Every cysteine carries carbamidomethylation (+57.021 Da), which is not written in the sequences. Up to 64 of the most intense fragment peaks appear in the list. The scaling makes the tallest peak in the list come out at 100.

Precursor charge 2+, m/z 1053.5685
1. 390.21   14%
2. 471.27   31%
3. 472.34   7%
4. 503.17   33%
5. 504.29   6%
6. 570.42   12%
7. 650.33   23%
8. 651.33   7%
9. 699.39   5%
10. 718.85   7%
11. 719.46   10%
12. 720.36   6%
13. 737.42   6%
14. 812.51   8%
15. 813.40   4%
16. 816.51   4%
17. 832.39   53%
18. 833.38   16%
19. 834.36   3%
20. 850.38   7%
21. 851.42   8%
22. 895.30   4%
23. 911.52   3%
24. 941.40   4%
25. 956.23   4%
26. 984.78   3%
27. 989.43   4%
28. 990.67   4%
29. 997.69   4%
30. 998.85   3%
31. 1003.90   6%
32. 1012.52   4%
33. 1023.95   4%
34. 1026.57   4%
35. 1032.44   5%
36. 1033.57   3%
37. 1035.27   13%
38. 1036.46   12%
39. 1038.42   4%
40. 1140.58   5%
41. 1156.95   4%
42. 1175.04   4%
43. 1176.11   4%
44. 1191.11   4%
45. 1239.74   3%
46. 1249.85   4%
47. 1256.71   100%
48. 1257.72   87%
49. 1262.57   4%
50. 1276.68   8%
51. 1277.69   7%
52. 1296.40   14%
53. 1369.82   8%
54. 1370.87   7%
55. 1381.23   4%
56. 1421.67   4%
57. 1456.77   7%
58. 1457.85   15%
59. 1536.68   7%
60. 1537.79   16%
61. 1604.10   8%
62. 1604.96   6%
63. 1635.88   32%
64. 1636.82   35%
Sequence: [Acetyl]-M[Oxidation]EAIFSIPFTVLEVPNLK (90%)
Precursor error: +5.0 ppm | Explained intensity: 73% | Protein's organism: Magallana gigas | Precursor neutral mass: 2105.122 Da | Residues whose order the peaks leave open: M1-A3, P8-T10, P15-K18
Annotated peaks:
- y11, 1256.71
- y11 iso1, 1257.72
- b7-18, 832.39
- b14 iso1, 1636.82
- b4, 503.17
- b14, 1635.88
- y4, 471.27
- b5, 650.33
- b7-18 iso1, 833.38
- b3, 390.21
- y5, 570.42
- b6-18, 719.46
- b11-18, 1276.68
- y7, 812.51
- y12, 1369.82
- b11-18 iso1, 1277.69
- y4 iso1, 472.34
- y12 iso1, 1370.87
- b13, 1536.68
- b5 iso1, 651.33
- b7, 850.38
- y13, 1456.77
- b6-18 iso1, 720.36
- b6, 737.42
- b4 iso1, 504.29
- y6, 699.39
- y7 iso1, 813.40
- y11-17, 1239.74
- y8, 911.52

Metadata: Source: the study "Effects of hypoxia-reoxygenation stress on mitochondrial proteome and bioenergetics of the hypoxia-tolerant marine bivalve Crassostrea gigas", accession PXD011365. Sample source (organism): Magallana gigas. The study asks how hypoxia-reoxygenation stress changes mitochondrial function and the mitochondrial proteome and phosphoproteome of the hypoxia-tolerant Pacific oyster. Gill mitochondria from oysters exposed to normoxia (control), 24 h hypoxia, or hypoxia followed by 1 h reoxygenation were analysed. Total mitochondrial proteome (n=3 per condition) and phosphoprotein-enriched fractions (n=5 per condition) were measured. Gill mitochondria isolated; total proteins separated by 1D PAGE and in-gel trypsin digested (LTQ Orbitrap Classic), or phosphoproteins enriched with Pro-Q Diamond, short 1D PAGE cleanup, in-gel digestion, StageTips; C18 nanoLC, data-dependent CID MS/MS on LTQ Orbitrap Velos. Digestion enzyme: trypsin. Fragment tolerance: 0.5 m/z.